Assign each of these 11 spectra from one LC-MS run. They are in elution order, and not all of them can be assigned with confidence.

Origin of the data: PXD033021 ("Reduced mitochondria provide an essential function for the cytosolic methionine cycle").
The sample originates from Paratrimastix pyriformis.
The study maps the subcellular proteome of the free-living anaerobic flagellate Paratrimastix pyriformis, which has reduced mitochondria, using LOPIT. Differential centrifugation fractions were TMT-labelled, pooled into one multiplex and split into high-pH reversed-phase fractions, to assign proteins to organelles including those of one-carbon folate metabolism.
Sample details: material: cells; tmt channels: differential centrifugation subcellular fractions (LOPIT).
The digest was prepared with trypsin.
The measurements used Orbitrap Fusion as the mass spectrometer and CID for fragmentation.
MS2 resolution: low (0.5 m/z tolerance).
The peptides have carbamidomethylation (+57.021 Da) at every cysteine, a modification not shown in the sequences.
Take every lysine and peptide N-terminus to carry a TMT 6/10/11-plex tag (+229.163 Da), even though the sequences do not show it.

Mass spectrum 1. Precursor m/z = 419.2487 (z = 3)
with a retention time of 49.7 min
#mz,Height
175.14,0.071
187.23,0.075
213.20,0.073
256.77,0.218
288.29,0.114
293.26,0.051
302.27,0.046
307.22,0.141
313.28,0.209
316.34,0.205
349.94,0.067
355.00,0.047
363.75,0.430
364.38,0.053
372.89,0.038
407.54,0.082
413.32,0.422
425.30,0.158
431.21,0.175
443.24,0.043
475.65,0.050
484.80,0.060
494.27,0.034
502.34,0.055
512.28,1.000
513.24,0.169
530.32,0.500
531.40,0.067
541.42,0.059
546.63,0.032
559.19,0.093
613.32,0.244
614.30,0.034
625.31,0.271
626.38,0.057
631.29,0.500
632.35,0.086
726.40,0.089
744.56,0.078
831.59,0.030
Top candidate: SGGVTISHLR, 99%
Matched intensity: 83%; Cleavages seen: 7 of 9; Taxon: Paratrimastix pyriformis; Order not shown by the fragments: S1-G3
Assignments: 175.14 y1 | 213.20 y3^2 | 256.77 y4^2 | 288.29 y2 | 307.22 b5-H2O^2 | 313.28 y5^2 | 316.34 b5^2 | 363.75 y6^2 | 372.89 b6^2 | 425.30 y3 | 431.21 b3 | 484.80 b8^2 | 494.27 y4-H2O | 502.34 a4 | 512.28 y4 | 513.24 y4+i | 530.32 b4 | 531.40 b4+i | 541.42 b9^2 | 613.32 b5-H2O | 614.30 b5-H2O+i | 625.31 y5 | 626.38 y5+i | 631.29 b5 | 632.35 b5+i | 726.40 y6 | 744.56 b6 | 831.59 b7

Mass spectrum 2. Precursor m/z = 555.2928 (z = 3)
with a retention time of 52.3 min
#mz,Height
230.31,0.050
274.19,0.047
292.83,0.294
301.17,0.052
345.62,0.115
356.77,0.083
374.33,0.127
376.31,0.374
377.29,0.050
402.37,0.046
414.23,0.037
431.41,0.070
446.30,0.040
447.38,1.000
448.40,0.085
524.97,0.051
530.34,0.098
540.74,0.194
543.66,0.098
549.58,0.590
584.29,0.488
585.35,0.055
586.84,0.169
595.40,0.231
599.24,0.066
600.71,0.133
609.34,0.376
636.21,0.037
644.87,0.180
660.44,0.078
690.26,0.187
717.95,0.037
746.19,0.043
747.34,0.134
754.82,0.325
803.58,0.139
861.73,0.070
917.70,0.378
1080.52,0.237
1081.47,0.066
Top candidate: DGQCLNYHAK, 99%
Matched intensity: 78%; Cleavages seen: 8 of 9; Taxon: Paratrimastix pyriformis; Order not shown by the fragments: G2-Q3
Assignments: 292.83 y3^2 | 374.33 a2 or y4^2 | 376.31 y1 | 377.29 y1+i | 431.41 y5^2 | 447.38 y2 | 448.40 y2+i | 530.34 b3 | 540.74 b7^2 | 549.58 parent-H2O^3 | 584.29 y3 | 585.35 y3+i | 600.71 b8-H2O^2 or b8-NH3^2 | 609.34 b8^2 | 644.87 b9^2 | 660.44 y9^2 | 690.26 b4 | 747.34 y4 | 803.58 b5 | 861.73 y5 | 917.70 b6 | 1080.52 b7 | 1081.47 b7+i

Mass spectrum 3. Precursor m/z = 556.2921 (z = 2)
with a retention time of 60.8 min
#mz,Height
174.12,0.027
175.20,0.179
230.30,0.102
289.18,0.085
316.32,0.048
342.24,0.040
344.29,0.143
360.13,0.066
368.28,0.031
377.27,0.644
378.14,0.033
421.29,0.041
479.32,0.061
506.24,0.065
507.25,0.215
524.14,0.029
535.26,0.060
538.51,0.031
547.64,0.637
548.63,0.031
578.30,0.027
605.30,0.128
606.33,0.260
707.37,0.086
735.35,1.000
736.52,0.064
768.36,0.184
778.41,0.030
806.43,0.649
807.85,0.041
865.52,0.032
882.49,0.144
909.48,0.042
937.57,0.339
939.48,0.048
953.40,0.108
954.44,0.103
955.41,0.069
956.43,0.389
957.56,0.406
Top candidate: NYVEAMR, 99%
Matched intensity: 74%; Cleavages seen: 6 of 6; Taxon: Paratrimastix pyriformis; Order not shown by the fragments: none
Assignments: 175.20 y1 | 289.18 y2-NH3 | 316.32 a1 | 344.29 b1 | 360.13 y3-NH3 | 377.27 y3 | 378.14 y3+i | 479.32 a2 | 506.24 y4 | 507.25 b2 | 547.64 parent-H2O^2 | 578.30 a3 | 605.30 y5 | 606.33 b3 | 707.37 a4 | 735.35 b4 | 736.52 b4+i | 768.36 y6 | 778.41 a5 | 806.43 b5 | 909.48 a6 | 937.57 b6

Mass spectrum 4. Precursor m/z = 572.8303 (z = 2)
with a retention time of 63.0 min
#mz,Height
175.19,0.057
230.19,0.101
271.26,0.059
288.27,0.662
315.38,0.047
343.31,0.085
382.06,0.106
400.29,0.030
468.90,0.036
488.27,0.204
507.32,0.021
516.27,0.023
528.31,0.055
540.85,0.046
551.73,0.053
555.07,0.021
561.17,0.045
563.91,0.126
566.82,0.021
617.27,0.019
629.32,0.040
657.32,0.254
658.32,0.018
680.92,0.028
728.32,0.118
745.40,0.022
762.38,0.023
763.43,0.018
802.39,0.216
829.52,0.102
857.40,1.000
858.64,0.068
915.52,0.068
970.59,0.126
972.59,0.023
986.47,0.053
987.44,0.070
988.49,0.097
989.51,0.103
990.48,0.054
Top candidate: IGQEAELR, 99%
Matched intensity: 77%; Cleavages seen: 7 of 7; Taxon: Paratrimastix pyriformis; Order not shown by the fragments: none
Assignments: 175.19 y1 | 271.26 y2-NH3 | 288.27 y2 | 315.38 a1 | 343.31 b1 | 382.06 b2-H2O | 488.27 y4 | 528.31 b3 | 563.91 parent-H2O^2 | 617.27 y5 | 629.32 a4 | 657.32 b4 | 658.32 b4+i | 728.32 b5 | 745.40 y6 | 802.39 y7 | 829.52 a6 | 857.40 b6 | 970.59 b7

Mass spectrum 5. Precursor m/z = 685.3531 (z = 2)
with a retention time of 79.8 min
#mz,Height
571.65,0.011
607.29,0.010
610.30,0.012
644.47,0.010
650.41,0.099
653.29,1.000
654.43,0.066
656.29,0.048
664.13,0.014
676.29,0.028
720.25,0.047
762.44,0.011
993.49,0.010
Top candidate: M(ox)VEDFQSLR, 90%
Matched intensity: 13%; Cleavages seen: 1 of 8; Taxon: Paratrimastix pyriformis; Order not shown by the fragments: M1-D4, F5-R9
Assignments: 650.41 y5 | 676.29 parent-H2O^2 | 720.25 b4

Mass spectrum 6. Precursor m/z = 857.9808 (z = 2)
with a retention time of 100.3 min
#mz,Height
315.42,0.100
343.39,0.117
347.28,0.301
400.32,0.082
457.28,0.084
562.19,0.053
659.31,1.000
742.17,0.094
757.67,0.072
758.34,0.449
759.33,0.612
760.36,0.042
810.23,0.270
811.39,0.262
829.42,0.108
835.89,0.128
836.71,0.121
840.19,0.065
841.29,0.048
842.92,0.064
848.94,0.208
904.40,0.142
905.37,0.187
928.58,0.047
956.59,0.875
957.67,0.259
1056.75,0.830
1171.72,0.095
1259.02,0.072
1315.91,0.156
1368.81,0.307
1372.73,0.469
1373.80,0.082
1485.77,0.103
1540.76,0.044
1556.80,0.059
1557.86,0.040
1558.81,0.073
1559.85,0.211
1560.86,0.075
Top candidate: IGGSDVVVPTVDTAR, 99%
Matched intensity: 70%; Cleavages seen: 9 of 14; Taxon: Paratrimastix pyriformis; Order not shown by the fragments: P9-D12, T13-A14
Assignments: 315.42 a1 | 343.39 b1 | 347.28 y3 | 400.32 b2 | 457.28 b3 | 659.31 b5 | 758.34 b6 | 759.33 y7 | 760.36 y7+i | 848.94 parent-H2O^2 | 928.58 a8 | 956.59 b8 | 1056.75 y10 | 1171.72 y11 | 1315.91 y13 | 1368.81 b12 | 1372.73 y14 | 1373.80 y14+i | 1540.76 b14

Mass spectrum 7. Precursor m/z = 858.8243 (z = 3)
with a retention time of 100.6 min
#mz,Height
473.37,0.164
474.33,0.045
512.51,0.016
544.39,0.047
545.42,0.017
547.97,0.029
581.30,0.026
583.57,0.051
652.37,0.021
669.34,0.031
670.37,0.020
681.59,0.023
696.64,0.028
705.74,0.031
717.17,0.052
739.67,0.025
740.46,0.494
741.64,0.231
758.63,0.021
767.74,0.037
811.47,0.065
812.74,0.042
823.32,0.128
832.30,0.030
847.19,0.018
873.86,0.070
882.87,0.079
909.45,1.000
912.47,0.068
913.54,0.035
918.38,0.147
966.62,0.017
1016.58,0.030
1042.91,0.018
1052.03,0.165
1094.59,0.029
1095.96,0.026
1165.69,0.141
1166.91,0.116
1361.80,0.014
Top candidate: APVATPAEGAAPVATETAPVAPK, 90%
Matched intensity: 83%; Cleavages seen: 11 of 22; Taxon: Paratrimastix pyriformis; Order not shown by the fragments: A1-T5, P6-E8, G9-A10, P12-V13, T15-E16, P19-V20, P22-K23
Assignments: 473.37 y2 | 474.33 y2+i | 544.39 y3 | 545.42 y3+i | 583.57 b11^2 | 669.34 b5 | 681.59 b13^2 | 705.74 y12^2 | 717.17 b14^2 | 740.46 y5 | 741.64 y5+i | 758.63 b15-H2O^2 | 811.47 y6 | 823.32 b16-H2O^2 or b16-NH3^2 | 909.45 b18-H2O^2 | 912.47 y7 | 913.54 y7+i | 918.38 b18^2 | 966.62 b8 | 1052.03 b21^2 | 1094.59 b10 | 1165.69 b11 | 1361.80 b13

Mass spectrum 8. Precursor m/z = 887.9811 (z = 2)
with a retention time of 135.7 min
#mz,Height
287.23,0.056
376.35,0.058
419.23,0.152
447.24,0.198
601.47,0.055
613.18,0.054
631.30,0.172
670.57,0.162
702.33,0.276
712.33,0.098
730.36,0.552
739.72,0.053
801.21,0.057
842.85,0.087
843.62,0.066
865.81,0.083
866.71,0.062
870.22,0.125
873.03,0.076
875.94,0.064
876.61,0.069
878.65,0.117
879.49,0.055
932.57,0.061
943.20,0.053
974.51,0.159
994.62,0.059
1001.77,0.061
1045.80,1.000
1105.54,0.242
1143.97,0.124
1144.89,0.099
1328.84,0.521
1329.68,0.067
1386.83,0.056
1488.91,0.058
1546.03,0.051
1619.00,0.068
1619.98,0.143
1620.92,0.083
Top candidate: GCPSVPFMPALLTR, 99%
Matched intensity: 70%; Cleavages seen: 7 of 13; Taxon: Paratrimastix pyriformis; Order not shown by the fragments: P3-S4, P6-F7, P9-L11, L12-R14
Assignments: 287.23 b1 | 419.23 a2 | 447.24 b2 | 613.18 b4-H2O | 631.30 b4 | 670.57 y6 | 702.33 a5 | 712.33 b5-H2O | 730.36 b5 | 878.65 parent-H2O^2 | 974.51 b7 | 1045.80 y9 | 1105.54 b8 | 1328.84 y12 | 1329.68 y12+i | 1386.83 b11 | 1488.91 y13

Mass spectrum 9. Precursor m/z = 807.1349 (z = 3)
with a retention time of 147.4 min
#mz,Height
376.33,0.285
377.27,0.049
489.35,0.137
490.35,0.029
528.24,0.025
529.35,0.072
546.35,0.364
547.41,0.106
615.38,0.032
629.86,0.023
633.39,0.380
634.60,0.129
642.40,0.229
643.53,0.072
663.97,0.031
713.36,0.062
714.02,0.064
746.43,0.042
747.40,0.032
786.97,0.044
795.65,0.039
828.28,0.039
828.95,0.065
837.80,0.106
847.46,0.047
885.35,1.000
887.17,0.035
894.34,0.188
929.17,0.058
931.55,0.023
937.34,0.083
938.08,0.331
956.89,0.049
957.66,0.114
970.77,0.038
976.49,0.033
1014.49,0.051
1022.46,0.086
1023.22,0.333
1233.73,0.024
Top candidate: SIVLPFNQESVETISGLK, 99%
Matched intensity: 69%; Cleavages seen: 8 of 17; Taxon: Paratrimastix pyriformis; Order not shown by the fragments: S1-L4, P5-V11
Assignments: 376.33 y1 | 377.27 y1+i | 489.35 y2 | 490.35 y2+i | 546.35 y3 | 547.41 y3+i | 615.38 y4-H2O | 633.39 y4 | 642.40 b4 | 643.53 b4+i | 663.97 b10-H2O^2 | 713.36 b11-H2O^2 | 746.43 y5 | 786.97 b12^2 | 837.80 b13^2 | 847.46 y6 | 885.35 b14-H2O^2 | 894.34 b14^2 | 937.34 b15^2 or y15-H2O^2 | 976.49 y7 | 1022.46 b17^2

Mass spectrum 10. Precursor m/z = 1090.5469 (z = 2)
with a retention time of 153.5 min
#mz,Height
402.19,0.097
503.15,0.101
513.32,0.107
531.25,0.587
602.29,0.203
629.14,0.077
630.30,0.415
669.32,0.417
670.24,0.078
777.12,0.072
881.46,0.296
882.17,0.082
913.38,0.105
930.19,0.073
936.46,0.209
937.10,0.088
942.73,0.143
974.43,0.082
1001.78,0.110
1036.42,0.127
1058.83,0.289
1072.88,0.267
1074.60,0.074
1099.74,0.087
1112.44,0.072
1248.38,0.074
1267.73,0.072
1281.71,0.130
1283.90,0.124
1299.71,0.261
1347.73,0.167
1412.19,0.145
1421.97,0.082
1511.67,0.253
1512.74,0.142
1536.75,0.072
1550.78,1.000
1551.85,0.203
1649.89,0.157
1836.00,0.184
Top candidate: DGEVPWGLSEPDSFLFR, 90%
Matched intensity: 66%; Cleavages seen: 7 of 16; Taxon: Paratrimastix pyriformis; Order not shown by the fragments: P5-W6, G7-E10, P11-D12, S13-R17
Assignments: 402.19 b2 | 503.15 a3 | 513.32 b3-H2O | 531.25 b3 | 602.29 a4 | 630.30 b4 | 669.32 y5 | 670.24 y5+i | 881.46 y7 | 913.38 b6 | 1267.73 y11 | 1281.71 b10-H2O | 1299.71 b10 | 1511.67 b12 | 1512.74 b12+i | 1550.78 y13 | 1551.85 y13+i | 1649.89 y14 | 1836.00 y16

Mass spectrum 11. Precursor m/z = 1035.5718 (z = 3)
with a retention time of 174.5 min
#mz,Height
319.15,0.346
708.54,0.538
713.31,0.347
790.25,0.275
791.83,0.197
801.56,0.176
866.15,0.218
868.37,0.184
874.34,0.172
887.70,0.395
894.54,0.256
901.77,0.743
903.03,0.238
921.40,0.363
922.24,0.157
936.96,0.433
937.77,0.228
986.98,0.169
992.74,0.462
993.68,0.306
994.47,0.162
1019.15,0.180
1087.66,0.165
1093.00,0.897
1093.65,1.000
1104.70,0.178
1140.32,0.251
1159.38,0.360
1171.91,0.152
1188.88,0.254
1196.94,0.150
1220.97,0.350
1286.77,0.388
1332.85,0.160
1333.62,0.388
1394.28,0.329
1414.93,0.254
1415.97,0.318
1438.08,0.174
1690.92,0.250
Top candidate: LSGSSWIASDVPFNPPPLLALPSPASVR, 60%
Assignments: 713.31 y7 | 894.54 b15^2 | 936.96 y18^2 | 1104.70 b19^2 | 1140.32 b20^2 | 1196.94 b21^2 | 1220.97 y12 | 1332.85 b11 | 1414.93 y14 | 1690.92 b14